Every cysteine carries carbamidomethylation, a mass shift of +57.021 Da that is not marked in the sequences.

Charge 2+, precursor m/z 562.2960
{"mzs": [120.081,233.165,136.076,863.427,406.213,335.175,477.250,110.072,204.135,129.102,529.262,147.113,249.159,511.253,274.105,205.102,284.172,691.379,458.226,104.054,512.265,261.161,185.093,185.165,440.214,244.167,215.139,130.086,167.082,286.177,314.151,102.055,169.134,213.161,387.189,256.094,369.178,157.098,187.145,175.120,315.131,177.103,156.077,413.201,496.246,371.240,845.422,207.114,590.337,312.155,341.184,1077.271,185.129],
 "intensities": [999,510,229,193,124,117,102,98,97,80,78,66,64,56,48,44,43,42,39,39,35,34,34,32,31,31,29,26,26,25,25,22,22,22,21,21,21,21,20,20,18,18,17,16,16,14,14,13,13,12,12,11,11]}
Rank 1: FIGDTLAAMGK - near certain, 99%
Mods: none
Molecular formula: C50H82N12O15S
Mass error: +2.8 ppm
Source protein: Chemotaxis protein CheW (cheW-1, S6A3I6)
Order not shown by the fragments: F1-I2, G3-D4
Peak identities:
mz,ion
147.113,y1
204.135,y2
335.175,y3
406.213,y4
477.250,y5
590.337,y6
691.379,y7
863.427,y9
261.161,b2
129.102,y1-H2O
130.086,y1-NH3
845.422,y9-H2O
233.165,a2
185.129,LA internal
187.145,TL-CO internal
215.139,TL internal
256.094,GDT-H2O internal
274.105,GDT internal
286.177,TLA internal
387.189,IGDT internal
104.054,imm. M
120.081,imm. F

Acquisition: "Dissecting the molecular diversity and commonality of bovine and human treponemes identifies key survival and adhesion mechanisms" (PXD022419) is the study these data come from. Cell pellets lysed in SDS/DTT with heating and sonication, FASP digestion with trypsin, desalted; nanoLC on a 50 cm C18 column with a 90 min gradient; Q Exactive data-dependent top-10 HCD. Conditions of this sample: organism: Treponema pedis; material: cell pellet. Digestion protease: trypsin. The instrument used was Q Exactive.